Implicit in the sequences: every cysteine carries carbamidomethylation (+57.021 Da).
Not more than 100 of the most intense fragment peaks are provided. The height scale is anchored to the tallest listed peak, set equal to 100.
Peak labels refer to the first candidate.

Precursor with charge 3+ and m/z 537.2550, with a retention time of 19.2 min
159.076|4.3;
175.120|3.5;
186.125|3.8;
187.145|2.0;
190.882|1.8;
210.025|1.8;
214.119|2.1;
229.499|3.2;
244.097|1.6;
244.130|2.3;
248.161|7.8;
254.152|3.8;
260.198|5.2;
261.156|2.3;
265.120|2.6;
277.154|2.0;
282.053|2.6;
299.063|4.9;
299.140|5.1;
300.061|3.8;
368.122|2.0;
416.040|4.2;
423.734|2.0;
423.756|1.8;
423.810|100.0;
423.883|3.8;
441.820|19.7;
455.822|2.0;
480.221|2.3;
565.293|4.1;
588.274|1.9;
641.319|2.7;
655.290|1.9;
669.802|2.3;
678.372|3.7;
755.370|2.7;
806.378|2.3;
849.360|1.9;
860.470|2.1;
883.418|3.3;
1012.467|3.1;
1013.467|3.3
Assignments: {"260.198": "y2", "641.319": "y5", "755.370": "y6", "883.418": "y7", "1012.467": "y8", "588.274": "y9++", "669.802": "y10++", "159.076": "b2", "254.152": "b3-H2O", "1013.467": "y8 isotope"}
Sequence: GTIYYEQNEHDIK
Probability: 0.90
Also possible: none close
PTMs: none
Formula: C71H104N18O25
Calculated monoisotopic mass: 1608.7420 Da
Precursor error: +0.7 ppm
Matched intensity: 14%
Bond coverage: 8 of 12
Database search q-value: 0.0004
Measured neutral mass: 1608.743 Da

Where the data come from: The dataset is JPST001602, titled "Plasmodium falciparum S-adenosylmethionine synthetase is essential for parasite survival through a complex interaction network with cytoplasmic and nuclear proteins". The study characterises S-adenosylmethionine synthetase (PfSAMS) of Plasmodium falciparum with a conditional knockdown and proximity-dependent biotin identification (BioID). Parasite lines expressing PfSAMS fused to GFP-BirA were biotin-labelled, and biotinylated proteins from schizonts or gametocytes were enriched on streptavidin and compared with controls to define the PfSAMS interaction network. Protein digestion was performed with trypsin. Which fragmentation method? HCD.